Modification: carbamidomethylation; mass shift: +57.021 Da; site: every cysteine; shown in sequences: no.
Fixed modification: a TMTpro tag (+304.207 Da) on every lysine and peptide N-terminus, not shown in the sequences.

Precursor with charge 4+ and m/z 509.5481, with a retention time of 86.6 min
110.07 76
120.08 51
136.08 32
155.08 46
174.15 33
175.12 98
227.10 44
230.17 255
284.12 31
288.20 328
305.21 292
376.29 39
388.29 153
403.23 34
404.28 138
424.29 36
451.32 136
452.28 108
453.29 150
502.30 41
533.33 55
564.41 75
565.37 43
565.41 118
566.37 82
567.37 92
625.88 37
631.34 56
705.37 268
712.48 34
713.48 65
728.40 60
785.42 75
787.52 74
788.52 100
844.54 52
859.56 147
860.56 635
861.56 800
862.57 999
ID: VEGDLKGPEVDIR
How sure: 99%
Modified residues: only the fixed ones; Chemical formula: C77[13C]14H153N19[15N]4O28; Theoretical neutral mass: 2034.1607 Da; Error: +1.3 ppm; Source protein: Neuroblast differentiation-associated protein AHNAK (AHNAK, Q09666); Stretches of unproven order: G3-D4, L5-K6
Fragment matches: y(1) (175.12), y(2) (288.20), y(3) (403.23), y(4) (502.30), y(5) (631.34), y(6) (728.40), y(7) (785.42), b(1) (404.28), b(2) (533.33), b(4) (705.37), b(6)++ (625.88), a(1) (376.29), int GPE (284.12), whole tag (305.21)

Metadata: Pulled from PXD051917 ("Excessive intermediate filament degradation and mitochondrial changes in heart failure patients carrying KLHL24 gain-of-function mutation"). The sample originates from Homo sapiens. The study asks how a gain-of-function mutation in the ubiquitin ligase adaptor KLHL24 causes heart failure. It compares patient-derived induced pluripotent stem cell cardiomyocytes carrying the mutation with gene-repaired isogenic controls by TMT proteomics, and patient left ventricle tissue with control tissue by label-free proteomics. enzyme=trypsin. Fragmentation by HCD; spectra measured on Orbitrap Exploris 480.